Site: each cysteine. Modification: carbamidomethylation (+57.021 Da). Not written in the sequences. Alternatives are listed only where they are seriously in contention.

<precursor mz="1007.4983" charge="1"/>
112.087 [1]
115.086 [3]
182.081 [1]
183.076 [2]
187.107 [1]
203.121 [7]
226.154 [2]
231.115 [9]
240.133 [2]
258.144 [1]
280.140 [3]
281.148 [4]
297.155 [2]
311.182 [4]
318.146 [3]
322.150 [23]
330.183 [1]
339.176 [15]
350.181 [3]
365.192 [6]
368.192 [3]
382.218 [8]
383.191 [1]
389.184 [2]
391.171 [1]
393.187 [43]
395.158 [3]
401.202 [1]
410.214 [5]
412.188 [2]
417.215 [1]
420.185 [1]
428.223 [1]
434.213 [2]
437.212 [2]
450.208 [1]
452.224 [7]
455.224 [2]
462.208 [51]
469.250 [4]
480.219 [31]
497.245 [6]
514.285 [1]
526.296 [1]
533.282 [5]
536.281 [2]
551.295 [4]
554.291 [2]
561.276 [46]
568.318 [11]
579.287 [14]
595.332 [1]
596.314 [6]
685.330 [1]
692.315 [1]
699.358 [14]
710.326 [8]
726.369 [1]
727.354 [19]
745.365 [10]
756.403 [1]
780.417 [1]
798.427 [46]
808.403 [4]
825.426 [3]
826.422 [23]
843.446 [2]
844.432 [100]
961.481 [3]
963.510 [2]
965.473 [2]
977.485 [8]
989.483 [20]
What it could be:
- (-17.03)-QARASVMVY (confident)
Chemical formula: C44H70N12O13S | Theoretical neutral mass: 1006.4906 Da | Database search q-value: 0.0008 | Protein match: Ena/VASP-like protein (EVL, Q9UI08) | Location: 8-16 | Stretches of unproven order: Q1-A2
Marked peaks: 112.09 (immonium R-NH3); 182.08 (y1); 183.08 (b2); 240.13 (internal ASV-H2O); 258.14 (internal ASV); 281.15 (y2); 311.18 (a3); 318.15 (internal SVM); 330.18 (internal VMV); 339.18 (b3); 382.22 (a4); 389.18 (internal ASVM); 393.19 (b4-NH3); 410.21 (b4); 412.19 (y3); 417.22 (internal SVMV); 469.25 (a5); 480.22 (b5-NH3); 497.25 (b5); 568.32 (a6); 579.29 (b6-NH3); 596.31 (b6); 699.36 (a7); 710.33 (b7-NH3); 727.35 (b7); 798.43 (a8); 808.40 (b8-H2O); 825.43 (y7); 826.42 (b8); 989.48 (precursor-H2O)

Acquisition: Recorded for this sample: organism: Homo sapiens infected with Mycobacterium bovis BCG; strain: THP-1; material: macrophage-like cells (PMA-differentiated); treatment: infection with BCG-GFP; extract: HLA class I-bound peptides (W6/32 immunoprecipitation); fraction: pooled odd HPLC fractions. Sample preparation did not include digestion with a protease. The data come from Orbitrap Fusion Lumos.